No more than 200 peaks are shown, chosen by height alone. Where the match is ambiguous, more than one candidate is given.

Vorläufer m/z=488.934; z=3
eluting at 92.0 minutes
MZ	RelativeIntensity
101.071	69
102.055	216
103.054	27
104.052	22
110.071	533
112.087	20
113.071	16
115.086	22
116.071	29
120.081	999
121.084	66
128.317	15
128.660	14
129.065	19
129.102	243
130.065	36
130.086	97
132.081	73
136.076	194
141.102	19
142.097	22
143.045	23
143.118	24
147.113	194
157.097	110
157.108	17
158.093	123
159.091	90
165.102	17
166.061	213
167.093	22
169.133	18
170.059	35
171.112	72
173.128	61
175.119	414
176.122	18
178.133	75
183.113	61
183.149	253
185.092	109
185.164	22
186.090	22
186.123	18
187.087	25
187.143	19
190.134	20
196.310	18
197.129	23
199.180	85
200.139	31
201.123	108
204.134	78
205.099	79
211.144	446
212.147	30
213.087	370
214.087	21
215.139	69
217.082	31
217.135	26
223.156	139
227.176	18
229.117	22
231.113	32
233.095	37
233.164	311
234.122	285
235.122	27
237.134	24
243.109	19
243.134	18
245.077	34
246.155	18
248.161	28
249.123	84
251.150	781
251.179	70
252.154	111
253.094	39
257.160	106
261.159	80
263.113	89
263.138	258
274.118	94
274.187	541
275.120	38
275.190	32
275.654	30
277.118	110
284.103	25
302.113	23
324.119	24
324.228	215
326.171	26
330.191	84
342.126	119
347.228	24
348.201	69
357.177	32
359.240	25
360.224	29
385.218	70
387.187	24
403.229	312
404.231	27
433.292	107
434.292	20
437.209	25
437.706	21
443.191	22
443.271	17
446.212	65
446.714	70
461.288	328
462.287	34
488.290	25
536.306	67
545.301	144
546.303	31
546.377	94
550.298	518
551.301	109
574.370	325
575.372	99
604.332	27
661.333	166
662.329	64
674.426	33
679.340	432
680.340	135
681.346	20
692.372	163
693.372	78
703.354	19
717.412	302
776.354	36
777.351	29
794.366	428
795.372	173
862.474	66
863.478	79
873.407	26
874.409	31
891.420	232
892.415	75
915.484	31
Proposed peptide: LHPLLPDEFEVR
Confidence in the match: 0.99
Other candidates: none close
Mods: none
Chemical formula: C68H105N17O19
Monoisotopic mass: 1463.7773 Da
Bonds covered: 10 of 11
Peaks accounted for:
imm. F	120.081
b2+	251.150
y2+	274.187
imm. H	110.071
y4+	550.298
int(PL)	211.144
y5+	679.340
y6+	794.366
y1+	175.119
int(PD)	213.087
b4+	461.288
b5+	574.370
y3+	403.229
int(PL-CO)	183.149
y7+	891.420
imm. E	102.055
int(PLL)	324.228
y6+ 13C	795.372
y5-H2O+	661.333
a2+	223.156
y5+ 13C	680.340
y1-NH3+	158.093
int(PDE)	342.126
b2+ 13C	252.154
int(EF)	277.118
int(PD-CO)	185.092
y4+ 13C	551.301
int(EV-CO)	201.123
a4+	433.292
y2-NH3+	257.160
b5+ 13C	575.372
a5+	546.377
int(LL-CO)	199.180
int(EF-CO)	249.123
b3-H2O+	330.191
y3-H2O+	385.218
y7++ 13C	446.714
b3+	348.201
int(PLLPD)	536.306
imm. F 13C	121.084
y7++	446.212
y6-H2O+	776.354
b4+ 13C	462.287
int(DE)	245.077
y2+ 13C	275.190
b8+	915.484
int(DE-CO)	217.082
y4++	275.654
int(PL) 13C	212.147
y6-H2O+ 13C	777.351
y3+ 13C	404.231
int(LPD)	326.171
y7-H2O+	873.407
y7-H2O++	437.209
int(PDE-H2O)	324.119
int(EV)	229.117
int(PD) 13C	214.087
imm. R-NH3	112.087
a4+ 13C	434.292
y5+ 13C2	681.346
int(LL)	227.176
y1+ 13C	176.122
b4-H2O+	443.271
y1-H2O+	157.108

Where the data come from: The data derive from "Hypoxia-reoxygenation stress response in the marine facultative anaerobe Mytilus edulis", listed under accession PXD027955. The sample comes from Mytilus edulis. Experimental condition: material: digestive gland mitochondria; extract: phosphoprotein enrichment; treatment: hypoxia-reoxygenation (10 min anoxia, 15 min reoxygenation). Protease for the digest: trypsin. Spectra were acquired on Q Exactive.